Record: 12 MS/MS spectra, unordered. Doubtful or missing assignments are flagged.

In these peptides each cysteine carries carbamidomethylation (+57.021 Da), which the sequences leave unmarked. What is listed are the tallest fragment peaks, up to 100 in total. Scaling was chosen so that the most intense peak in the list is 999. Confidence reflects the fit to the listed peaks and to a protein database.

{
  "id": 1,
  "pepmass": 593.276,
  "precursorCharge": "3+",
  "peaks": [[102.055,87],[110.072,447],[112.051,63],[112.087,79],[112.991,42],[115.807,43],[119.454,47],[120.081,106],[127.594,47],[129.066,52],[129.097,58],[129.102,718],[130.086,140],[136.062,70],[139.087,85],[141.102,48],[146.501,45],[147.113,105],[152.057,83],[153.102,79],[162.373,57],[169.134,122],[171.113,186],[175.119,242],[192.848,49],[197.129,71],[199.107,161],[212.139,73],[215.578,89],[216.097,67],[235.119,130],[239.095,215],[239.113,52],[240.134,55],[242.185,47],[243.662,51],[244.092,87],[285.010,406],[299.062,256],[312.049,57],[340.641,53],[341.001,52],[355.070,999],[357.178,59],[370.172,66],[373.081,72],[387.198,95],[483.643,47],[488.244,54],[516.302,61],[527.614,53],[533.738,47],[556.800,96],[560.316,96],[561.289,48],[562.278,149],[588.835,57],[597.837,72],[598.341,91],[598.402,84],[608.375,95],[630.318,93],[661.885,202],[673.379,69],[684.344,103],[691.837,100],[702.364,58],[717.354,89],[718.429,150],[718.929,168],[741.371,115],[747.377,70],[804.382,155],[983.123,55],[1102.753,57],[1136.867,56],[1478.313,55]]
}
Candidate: TPVASTHS(+79.97)ISSAATPDR - 0.90
Modified residues: phosphorylation on S8; Formula: C70H117N22O30P; Bonds covered: 7 of 16; Protein match: MAP/microtubule affinity-regulating kinase 3 (MARK3, P27448); Position in protein: 536-552; Taxon: Homo sapiens
Peak identities: 175.119 is y(1), 387.198 is y(3), 488.244 is y(4), 630.318 is y(6), 717.354 is y(7), 804.382 is y(8), 199.107 is b(2), 370.172 is y(3)-NH3, 533.738 is y(10)-H2O(2+), 562.278 is y(11)-H3PO4(2+), 691.837 is y(14)-H3PO4(2+), 741.371 is y(15)-H3PO4(2+), 561.289 is b(12)-H3PO4(2+), 171.113 is a(2), 110.072 is immonium H, 112.087 is immonium R-NH3

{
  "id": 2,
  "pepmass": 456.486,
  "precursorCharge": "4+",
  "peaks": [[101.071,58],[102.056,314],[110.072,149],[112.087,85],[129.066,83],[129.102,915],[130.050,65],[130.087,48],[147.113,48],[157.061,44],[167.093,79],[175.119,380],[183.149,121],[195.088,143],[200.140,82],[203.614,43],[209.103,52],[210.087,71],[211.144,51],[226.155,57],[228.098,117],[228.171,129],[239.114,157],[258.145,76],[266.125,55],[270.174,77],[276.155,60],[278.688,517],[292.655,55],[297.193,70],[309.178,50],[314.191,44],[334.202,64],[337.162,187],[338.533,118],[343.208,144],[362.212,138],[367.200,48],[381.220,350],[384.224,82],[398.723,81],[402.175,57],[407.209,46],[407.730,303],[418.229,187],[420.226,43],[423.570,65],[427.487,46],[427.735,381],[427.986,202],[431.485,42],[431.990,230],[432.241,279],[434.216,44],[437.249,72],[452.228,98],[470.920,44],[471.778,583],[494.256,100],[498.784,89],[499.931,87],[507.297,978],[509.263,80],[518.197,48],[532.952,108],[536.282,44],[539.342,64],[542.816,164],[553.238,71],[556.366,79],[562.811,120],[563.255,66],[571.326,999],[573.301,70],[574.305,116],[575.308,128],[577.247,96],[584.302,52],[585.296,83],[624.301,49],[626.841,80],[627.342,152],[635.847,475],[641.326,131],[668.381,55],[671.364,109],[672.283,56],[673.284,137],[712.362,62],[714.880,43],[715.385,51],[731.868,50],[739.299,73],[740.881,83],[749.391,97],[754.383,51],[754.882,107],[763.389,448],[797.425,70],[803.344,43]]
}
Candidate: not identified

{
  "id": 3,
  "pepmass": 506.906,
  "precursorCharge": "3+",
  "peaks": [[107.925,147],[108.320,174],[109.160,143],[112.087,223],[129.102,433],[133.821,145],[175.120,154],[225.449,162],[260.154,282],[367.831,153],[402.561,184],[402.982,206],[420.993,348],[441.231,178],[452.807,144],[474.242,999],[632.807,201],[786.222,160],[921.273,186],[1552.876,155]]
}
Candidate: no confident match

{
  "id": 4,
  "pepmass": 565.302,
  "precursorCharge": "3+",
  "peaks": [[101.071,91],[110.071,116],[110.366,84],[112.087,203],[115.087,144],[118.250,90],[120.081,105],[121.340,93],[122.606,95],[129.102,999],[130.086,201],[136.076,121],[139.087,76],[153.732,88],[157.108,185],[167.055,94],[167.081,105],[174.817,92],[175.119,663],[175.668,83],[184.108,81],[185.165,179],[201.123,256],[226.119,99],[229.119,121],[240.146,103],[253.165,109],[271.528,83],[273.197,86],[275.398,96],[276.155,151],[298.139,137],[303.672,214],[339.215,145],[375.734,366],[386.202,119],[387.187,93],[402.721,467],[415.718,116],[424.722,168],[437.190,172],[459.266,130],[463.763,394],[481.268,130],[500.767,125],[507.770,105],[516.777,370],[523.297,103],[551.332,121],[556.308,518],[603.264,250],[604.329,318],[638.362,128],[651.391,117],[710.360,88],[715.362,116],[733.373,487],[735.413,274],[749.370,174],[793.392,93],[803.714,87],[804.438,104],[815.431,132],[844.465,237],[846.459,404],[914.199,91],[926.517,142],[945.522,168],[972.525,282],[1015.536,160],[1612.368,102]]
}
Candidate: LRS(+79.97)PSKVIESLQEK - 0.98
Modified residues: phosphorylation on S3; Formula: C70H125N20O26P; Bonds covered: 6 of 13; Protein match: Junctional cadherin 5-associated protein (JCAD, Q9P266); Position in protein: 1233-1246; Taxon: Homo sapiens
Peak identities: 276.155 is y(2), 604.329 is y(5), 733.373 is y(6), 846.459 is y(7), 945.522 is y(8), 437.190 is b(3), 749.370 is b(6), 424.722 is b(7)(2+), 481.268 is b(8)(2+), 129.102 is y(1)-H2O, 130.086 is y(1)-NH3, 386.202 is y(3)-H2O, 387.187 is y(3)-NH3, 715.362 is y(6)-H2O, 253.165 is b(2)-NH3, 339.215 is b(3)-H3PO4, 523.297 is b(5)-H3PO4, 603.264 is b(5)-H2O, 651.391 is b(6)-H3PO4, 375.734 is b(7)-H3PO4(2+), 415.718 is b(7)-H2O(2+), 101.071 is immonium Q, 112.087 is immonium R-NH3

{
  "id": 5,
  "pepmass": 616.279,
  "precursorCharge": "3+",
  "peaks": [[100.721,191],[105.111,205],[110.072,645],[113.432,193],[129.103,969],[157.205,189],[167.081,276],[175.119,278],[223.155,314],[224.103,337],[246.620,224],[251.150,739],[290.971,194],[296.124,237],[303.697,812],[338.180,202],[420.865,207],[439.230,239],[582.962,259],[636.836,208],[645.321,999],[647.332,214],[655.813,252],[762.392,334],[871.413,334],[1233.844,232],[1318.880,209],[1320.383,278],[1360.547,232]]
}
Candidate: unidentified

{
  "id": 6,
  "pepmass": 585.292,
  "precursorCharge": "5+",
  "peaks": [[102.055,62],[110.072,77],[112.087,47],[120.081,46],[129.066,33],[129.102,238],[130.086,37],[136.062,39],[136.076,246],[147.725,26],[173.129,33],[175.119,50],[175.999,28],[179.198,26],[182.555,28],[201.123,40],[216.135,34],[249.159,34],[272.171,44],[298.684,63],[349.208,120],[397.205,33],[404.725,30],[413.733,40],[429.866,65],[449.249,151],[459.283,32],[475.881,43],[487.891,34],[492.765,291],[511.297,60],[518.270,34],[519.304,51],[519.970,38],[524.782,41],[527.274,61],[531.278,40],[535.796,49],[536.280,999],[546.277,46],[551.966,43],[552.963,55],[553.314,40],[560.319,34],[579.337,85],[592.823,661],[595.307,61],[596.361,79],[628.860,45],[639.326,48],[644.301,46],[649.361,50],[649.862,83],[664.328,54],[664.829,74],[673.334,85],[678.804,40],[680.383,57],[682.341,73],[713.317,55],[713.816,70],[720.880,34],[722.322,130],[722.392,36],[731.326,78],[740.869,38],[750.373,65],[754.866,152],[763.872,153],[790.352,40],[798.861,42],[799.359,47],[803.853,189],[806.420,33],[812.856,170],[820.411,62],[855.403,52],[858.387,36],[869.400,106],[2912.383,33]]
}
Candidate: none found

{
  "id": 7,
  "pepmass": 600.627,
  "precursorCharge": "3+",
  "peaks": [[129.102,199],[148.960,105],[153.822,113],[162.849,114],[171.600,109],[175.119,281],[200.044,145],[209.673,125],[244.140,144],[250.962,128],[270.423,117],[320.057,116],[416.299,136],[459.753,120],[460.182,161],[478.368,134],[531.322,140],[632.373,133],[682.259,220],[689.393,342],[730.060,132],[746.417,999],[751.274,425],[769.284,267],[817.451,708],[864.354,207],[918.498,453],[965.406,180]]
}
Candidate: RST(+79.97)QESLTAGGTDLKR - 0.55; alternatively RS(+79.97)TQESLTAGGTDLKR - 0.40
Protein match: Leucine-rich repeat-containing protein 41 (LRRC41, Q15345); Position in protein: 325-340; Taxon: Homo sapiens
Peak identities, taking the likeliest candidate: 175.119 is y(1), 416.299 is y(3), 531.322 is y(4), 632.373 is y(5), 689.393 is y(6), 746.417 is y(7), 817.451 is y(8), 918.498 is y(9), 459.753 is y(9)(2+), 244.140 is b(2), 682.259 is b(5), 769.284 is b(6), 751.274 is b(6)-H2O, 864.354 is b(7)-H2O, 965.406 is b(8)-H2O

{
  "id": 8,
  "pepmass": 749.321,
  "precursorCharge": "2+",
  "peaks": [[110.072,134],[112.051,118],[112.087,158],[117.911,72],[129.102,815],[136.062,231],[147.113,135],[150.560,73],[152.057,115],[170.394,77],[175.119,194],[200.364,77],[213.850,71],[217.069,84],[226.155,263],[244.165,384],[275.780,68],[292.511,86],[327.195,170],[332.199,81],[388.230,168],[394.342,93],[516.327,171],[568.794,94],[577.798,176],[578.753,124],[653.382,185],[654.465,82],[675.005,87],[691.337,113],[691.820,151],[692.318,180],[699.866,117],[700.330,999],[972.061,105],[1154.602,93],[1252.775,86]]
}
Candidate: no reliable match

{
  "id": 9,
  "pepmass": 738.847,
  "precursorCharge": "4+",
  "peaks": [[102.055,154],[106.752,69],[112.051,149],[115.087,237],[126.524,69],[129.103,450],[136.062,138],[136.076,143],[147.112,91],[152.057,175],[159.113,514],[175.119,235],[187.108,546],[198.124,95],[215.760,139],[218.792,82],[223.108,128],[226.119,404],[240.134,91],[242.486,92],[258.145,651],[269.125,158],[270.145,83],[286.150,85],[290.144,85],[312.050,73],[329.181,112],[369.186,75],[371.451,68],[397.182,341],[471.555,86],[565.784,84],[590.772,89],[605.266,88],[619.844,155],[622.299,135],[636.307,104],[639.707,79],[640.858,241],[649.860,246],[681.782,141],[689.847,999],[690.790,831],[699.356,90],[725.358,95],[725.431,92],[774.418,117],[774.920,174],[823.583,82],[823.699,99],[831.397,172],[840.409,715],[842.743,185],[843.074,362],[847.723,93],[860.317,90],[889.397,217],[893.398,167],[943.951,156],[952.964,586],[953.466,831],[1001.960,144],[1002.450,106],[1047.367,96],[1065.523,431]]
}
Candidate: no reliable match

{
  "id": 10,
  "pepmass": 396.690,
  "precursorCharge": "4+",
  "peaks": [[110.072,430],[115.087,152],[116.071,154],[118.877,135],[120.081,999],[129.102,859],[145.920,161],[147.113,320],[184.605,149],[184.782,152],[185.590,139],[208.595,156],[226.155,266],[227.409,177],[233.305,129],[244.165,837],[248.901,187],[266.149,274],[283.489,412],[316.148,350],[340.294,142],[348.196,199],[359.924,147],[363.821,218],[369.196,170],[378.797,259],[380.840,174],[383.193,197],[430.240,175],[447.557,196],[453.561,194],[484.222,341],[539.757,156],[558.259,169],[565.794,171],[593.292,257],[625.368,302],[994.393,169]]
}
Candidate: no peptide assigned

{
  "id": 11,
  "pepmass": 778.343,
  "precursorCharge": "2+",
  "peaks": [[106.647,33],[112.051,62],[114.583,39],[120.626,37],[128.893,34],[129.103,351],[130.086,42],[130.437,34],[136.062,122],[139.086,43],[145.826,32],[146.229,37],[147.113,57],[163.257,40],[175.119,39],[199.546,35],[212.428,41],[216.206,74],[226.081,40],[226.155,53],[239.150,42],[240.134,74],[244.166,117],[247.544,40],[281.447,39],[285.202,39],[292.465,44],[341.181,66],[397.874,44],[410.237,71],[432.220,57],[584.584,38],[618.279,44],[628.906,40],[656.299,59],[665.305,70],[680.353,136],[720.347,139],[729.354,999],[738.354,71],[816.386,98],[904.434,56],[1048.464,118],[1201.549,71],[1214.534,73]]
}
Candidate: unknown

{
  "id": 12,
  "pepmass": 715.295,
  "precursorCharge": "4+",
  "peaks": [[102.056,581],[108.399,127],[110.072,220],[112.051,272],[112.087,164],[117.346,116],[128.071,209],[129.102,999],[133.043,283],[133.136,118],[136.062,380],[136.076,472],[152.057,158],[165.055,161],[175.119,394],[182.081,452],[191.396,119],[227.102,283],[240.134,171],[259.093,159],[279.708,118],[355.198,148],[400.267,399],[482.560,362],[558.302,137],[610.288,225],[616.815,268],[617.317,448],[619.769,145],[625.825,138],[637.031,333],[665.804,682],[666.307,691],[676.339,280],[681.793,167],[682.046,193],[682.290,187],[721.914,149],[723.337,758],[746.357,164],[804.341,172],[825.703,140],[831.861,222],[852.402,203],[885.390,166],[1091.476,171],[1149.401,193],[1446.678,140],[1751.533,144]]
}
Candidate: unknown

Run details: Organism of origin: Homo sapiens. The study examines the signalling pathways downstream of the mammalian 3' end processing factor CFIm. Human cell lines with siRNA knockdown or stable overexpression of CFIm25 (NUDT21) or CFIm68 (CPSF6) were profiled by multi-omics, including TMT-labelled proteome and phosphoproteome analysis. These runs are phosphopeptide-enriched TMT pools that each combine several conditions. Recorded on Q Exactive HF.